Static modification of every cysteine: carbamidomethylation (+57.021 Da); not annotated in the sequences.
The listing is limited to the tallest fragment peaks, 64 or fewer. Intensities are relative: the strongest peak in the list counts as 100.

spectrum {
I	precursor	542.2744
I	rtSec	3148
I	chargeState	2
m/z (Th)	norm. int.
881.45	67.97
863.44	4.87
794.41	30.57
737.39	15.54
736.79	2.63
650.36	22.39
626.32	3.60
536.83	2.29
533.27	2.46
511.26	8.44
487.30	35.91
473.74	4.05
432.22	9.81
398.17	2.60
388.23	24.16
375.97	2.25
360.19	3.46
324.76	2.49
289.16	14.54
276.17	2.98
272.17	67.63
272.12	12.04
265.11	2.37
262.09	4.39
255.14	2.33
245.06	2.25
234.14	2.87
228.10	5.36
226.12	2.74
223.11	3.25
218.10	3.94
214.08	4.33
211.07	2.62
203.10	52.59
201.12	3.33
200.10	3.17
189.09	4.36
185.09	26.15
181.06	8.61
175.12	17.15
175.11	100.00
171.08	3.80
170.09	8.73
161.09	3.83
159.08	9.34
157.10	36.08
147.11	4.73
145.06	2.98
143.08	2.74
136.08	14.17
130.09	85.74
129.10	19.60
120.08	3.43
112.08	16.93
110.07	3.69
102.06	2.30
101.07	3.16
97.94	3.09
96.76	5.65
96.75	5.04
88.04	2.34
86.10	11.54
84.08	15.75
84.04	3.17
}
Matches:
1) TTSGSYVVNR (99%)
PTMs: none; Elemental formula: C45H74N14O17; Mass error: -1.3 ppm; Share of listed intensity explained: 54%; Bonds covered: 8 of 9; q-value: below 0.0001; Source protein: Proteasome subunit beta (TRIADDRAFT_37861, B3RZQ4); Position in protein: 49-58
Fragment assignments: 175.12 (y1), 289.16 (y2), 388.23 (y3), 487.30 (y4), 650.36 (y5), 737.39 (y6), 794.41 (y7), 881.45 (y8), 203.10 (b2), 360.19 (y6-H2O²⁺), 863.44 (y8-H2O), 432.22 (y8-H2O²⁺), 185.09 (b2-H2O), 272.12 (b3-H2O), 175.11 (a2), 533.27 (parent-H2O²⁺), 145.06 (int SG), 161.09 (int TS-CO), 171.08 (int TS-H2O), 189.09 (int TS), 136.08 (Y immonium)

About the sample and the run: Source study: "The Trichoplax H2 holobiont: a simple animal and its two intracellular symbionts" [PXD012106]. Organism(s): Trichoplax sp. H2. Recorded for this sample: material: whole animals. Protease for the digest: trypsin. Acquired on Q Exactive with HCD.